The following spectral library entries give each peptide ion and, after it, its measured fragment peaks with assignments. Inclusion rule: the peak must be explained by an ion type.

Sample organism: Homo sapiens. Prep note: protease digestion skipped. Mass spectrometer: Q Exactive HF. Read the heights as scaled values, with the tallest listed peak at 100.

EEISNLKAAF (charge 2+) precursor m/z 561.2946
'84.0450','13.3' imm E-H2O
'84.0814','15.6' imm K-NH3
'86.0971','100.0' imm L/I
'87.0558','7.6' imm N
'102.0556','10.0' a1
'120.0812','62.5' imm F
'166.0867','61.1' y1
'231.0982','32.9' a2
'237.1236','15.0' y2
'241.0820','19.0' b2-H2O
'259.0927','47.4' b2
'315.1662','13.5' internal ISN
'354.1652','13.8' b3-H2O
'427.2676','8.4' internal NLKA
'428.2525','6.4' internal ISNL
'436.2555','19.6' y4
'441.1995','9.1' b4-H2O
'443.2631','6.8' internal SNLK
'549.3415','13.9' y5
'663.3818','15.1' y6
'668.3260','19.3' b6-H2O
'750.4147','56.5' y7
'863.4995','13.7' y8
'867.4570','12.0' b8-H2O
'938.4937','13.0' b9-H2O
P(correct): 99%

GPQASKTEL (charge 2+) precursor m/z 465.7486
'70.0659','89.6' imm P
'74.0607','10.7' imm T
'84.0451','22.2' imm E-H2O
'84.0814','100.0' imm K-NH3
'86.0971','73.8' imm L/I
'101.0714','59.0' imm Q
'127.0868','64.8' a2
'132.1022','48.4' y1
'155.0816','43.8' b2
'243.1338','8.6' y2-H2O
'255.1448','4.7' a3
'283.1398','11.3' b3
'287.1723','7.6' internal ASK
'326.1823','6.0' a4
'354.1774','8.7' b4
'362.1894','4.4' y3
'388.2170','5.4' internal ASKT
'437.2382','6.5' y8^2
'490.2878','9.5' y4
'577.3192','12.5' y5
'630.3503','6.4' y6-H2O
'648.3569','34.0' y6
'759.3928','10.7' y7-NH3
'776.4106','7.9' y7
P(correct): 99%

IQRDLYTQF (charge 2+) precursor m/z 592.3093
'84.0450','29.9' imm Q-NH3
'86.0971','70.4' imm L/I
'101.0714','28.0' imm Q
'136.0758','56.5' imm Y
'166.0865','59.5' y1
'242.1505','6.6' b2
'276.1344','34.9' y2-H2O
'277.1184','38.8' y2-NH3
'294.1443','5.1' y2
'378.1659','4.6' y3-NH3
'398.2509','5.1' b3
'400.1928','4.1' internal QRD
'496.2517','3.8' b4-NH3
'513.2778','18.3' b4
'598.3680','10.3' a5
'626.3635','39.4' b5
'761.4310','38.8' a6
'789.4250','100.0' b6
'862.4771','20.6' a7
'872.4612','47.8' b7-H2O
'890.4764','33.0' b7
'990.5357','5.7' a8
'1018.5250','26.1' b8
P(correct): 99%

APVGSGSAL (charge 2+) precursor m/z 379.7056
'60.0451','7.2' imm S
'70.0658','16.1' imm P
'72.0814','6.0' imm V
'86.0970','100.0' imm L/I
'129.1026','3.6' internal VG-CO
'132.1021','70.8' y1
'141.1025','4.0' a2
'157.0973','1.2' internal VG
'169.0973','8.5' b2
'169.1338','4.5' internal PV-CO
'197.1288','2.5' internal PV
'203.1392','8.9' y2
'254.1498','3.5' internal PVG
'268.1655','5.4' b3
'297.1932','1.5' a4
'325.1863','2.4' b4
'394.2085','2.5' b5-H2O
'469.2417','3.3' b6
'538.2605','10.3' b7-H2O
'556.2719','5.3' b7
'609.2978','4.6' b8-H2O
'627.3113','2.7' b8
P(correct): 99%